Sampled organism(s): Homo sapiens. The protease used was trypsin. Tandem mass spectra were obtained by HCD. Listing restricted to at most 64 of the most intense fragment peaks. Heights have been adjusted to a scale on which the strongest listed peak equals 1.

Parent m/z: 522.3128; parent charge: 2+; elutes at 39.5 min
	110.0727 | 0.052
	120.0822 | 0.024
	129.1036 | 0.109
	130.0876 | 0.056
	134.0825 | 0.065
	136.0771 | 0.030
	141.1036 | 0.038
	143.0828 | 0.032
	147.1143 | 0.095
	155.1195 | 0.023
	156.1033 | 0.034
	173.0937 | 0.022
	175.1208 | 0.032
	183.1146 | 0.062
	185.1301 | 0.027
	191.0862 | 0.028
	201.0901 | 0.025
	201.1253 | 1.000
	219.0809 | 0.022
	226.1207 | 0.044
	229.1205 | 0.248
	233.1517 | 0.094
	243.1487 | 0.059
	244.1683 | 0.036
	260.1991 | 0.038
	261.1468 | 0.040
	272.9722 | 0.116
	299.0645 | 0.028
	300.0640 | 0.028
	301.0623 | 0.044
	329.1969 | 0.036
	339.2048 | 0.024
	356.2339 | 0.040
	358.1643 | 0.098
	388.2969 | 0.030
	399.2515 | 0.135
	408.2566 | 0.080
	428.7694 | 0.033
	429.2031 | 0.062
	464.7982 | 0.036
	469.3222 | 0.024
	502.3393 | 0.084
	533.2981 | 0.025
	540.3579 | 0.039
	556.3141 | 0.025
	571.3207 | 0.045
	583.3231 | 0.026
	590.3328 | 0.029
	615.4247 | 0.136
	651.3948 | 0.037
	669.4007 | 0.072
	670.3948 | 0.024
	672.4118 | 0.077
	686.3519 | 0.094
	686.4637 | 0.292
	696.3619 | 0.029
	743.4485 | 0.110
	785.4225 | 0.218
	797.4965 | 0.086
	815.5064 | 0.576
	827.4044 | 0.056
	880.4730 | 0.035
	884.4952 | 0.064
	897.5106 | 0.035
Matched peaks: y1 (147.1143), y2 (260.1991), y3 (388.2969), y4 (502.3393), y5 (615.4247), y6 (686.4637), y7 (815.5064), y7^2 (408.2566), b2 (229.1205), b3 (358.1643), b4 (429.2031), b8 (897.5106), y1-H2O (129.1036), y1-NH3 (130.0876), y7-H2O (797.4965), y7-H2O^2 (399.2515), a2 (201.1253), internal-EA-CO (173.0937), internal-AL (185.1301), internal-EA (201.0901), internal-NK (243.1487), internal-LNK (356.2339)
ID: Q[Deamidated]VEALNKLK
Certainty: 99%
Formula: C46H82N12O15; Error: +8.4 ppm; Backbone bonds with an ion: 7 of 8; Species: Homo sapiens